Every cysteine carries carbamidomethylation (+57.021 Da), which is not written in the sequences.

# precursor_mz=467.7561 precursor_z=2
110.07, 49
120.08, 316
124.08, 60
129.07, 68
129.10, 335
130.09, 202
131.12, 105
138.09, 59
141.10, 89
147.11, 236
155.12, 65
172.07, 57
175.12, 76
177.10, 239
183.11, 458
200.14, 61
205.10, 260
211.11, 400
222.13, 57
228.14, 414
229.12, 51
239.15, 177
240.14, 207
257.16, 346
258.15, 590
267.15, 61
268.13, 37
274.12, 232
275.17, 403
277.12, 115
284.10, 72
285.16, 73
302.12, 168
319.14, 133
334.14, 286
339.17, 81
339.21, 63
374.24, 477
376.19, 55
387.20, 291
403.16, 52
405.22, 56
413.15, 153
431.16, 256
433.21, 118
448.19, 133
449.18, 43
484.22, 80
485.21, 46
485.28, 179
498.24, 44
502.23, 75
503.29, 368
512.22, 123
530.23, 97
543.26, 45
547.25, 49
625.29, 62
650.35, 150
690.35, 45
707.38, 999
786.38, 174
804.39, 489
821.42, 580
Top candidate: INGFEVQK
Match confidence: very strong
Formula: C42H67N11O13 | Monoisotopic mass: 933.4920 Da | Matched intensity: 69% | Bonds covered: 7 of 7 | Source protein: tRNA wybutosine-synthesizing protein 3 homolog (TYW3, Q6IPR3) | Residues: 60-67 | Species: Homo sapiens | Order not shown by the fragments: none
Fragment annotation:
imm. F 120.08
y1-H2O+ 129.10
y1-NH3+ 130.09
y1+ 147.11
int(NG) 172.07
int(GF-CO) 177.10
a2+ 200.14
int(GF) 205.10
b2-NH3+ 211.11
b2+ 228.14
int(EV) 229.12
a3+ 257.16
y2-NH3+ 258.15
b3-H2O+ 267.15
b3-NH3+ 268.13
y2+ 275.17
int(FE) 277.12
b3+ 285.16
int(NGF) 319.14
int(GFE) 334.14
y3+ 374.24
int(FEV) 376.19
int(GFEV) 433.21
int(NGFE) 448.19
y4-H2O+ 485.28
y4+ 503.29
b5-H2O+ 543.26
y5+ 650.35
y6-NH3+ 690.35
y6+ 707.38
y7-NH3+ 804.39
y7+ 821.42

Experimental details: The material is from Homo sapiens. Fragmentation method: HCD.